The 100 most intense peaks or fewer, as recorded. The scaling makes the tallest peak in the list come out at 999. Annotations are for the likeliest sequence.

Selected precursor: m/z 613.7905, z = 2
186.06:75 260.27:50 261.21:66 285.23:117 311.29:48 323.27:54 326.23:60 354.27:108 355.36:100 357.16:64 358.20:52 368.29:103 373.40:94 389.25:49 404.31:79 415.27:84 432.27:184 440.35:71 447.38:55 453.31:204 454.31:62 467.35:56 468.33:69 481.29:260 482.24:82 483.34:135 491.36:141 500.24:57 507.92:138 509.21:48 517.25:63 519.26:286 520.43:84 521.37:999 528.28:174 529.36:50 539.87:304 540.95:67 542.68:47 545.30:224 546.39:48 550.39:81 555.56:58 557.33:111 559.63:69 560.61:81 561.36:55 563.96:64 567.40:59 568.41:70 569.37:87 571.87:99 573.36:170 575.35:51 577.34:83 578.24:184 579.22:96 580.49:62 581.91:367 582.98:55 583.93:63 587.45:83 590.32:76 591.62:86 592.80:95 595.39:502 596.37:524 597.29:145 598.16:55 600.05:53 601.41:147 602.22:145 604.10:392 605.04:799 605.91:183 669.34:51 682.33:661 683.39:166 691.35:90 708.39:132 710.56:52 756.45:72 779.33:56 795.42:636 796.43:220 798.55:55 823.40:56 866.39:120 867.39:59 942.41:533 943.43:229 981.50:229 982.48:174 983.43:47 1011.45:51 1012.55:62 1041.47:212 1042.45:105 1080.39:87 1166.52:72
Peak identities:
m/z 186.06: b2
m/z 260.27: y5^2
m/z 285.23: b3
m/z 415.27: b4-NH3
m/z 432.27: b4
m/z 519.26: y5
m/z 520.43: y5 13C
m/z 521.37: y9^2
m/z 528.28: b5-NH3
m/z 529.36: b5-NH3 13C
m/z 545.30: b5
m/z 546.39: b5 13C
m/z 578.24: y10^2
m/z 605.04: p-H2O^2
m/z 682.33: y6
m/z 683.39: y6 13C
m/z 691.35: b6-NH3
m/z 708.39: b6
m/z 795.42: y7
m/z 796.43: y7 13C
m/z 823.40: b7
m/z 942.41: y8
m/z 943.43: y8 13C
m/z 981.50: a9
m/z 1041.47: y9
m/z 1042.45: y9 13C
m/z 1080.39: b10
Suggested sequence: ANVM(ox)LYDDAAK
Est. probability: 0.99
Could also be: -
Molecular formula: C52H83N13O19S | Calculated mass: 1225.5649 Da | Error: +1.3 ppm | Share of listed intensity explained: 46% | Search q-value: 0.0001

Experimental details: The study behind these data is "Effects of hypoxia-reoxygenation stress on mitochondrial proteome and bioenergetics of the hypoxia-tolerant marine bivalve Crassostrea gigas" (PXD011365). Sample from Magallana gigas. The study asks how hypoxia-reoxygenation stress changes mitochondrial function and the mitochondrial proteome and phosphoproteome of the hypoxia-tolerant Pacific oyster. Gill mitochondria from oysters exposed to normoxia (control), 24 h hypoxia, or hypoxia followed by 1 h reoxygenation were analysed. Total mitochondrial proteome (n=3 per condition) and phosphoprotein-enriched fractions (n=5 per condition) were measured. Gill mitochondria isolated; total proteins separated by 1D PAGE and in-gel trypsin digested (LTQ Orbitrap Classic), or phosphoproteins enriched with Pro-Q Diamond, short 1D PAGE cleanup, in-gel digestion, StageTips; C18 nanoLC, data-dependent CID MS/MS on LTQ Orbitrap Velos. Recorded for this sample: material: gill mitochondria; extract: phosphoprotein-enriched mitochondrial proteins. The peptides result from digestion with trypsin. Expect fragment mass errors of up to 0.5 m/z.